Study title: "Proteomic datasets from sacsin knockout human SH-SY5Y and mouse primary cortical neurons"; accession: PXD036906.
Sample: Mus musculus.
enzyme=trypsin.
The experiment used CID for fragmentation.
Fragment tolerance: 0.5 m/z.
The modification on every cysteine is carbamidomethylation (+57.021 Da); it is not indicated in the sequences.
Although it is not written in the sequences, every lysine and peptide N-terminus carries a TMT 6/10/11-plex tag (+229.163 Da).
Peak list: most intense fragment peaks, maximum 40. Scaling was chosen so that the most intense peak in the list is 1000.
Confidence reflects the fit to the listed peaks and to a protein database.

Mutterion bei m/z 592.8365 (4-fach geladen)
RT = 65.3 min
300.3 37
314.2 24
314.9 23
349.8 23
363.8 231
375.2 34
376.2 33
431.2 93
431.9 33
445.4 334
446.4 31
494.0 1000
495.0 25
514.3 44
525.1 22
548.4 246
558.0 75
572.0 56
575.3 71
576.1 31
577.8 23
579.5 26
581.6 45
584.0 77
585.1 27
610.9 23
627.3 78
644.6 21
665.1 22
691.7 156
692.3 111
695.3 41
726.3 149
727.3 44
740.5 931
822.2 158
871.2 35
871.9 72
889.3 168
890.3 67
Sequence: HFIVYPPESAVHCILK
Estimated probability: 0.90
Elemental formula: C106[13C]8H176N24[15N]2O26S | Monoisotopic mass: 2367.3179 Da | Cleavages seen: 5 of 15 | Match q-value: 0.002 | Protein match: Rho GTPase-activating protein 23 (Arhgap23, Q69ZH9) | Position in protein: 60-75 | Species: Mus musculus | Order not shown by the fragments: H1-F2, P7-K16
Fragment matches: y10++ at 691.7; y11++ at 740.5; y12++ at 822.2; y12+++ at 548.4; b2 at 514.3; b3 at 627.3; b4 at 726.3; b4++ at 363.8; b5 at 889.3; b5++ at 445.4; y11+++ or b6++ at 494.0; b4 13C at 727.3; b5 13C at 890.3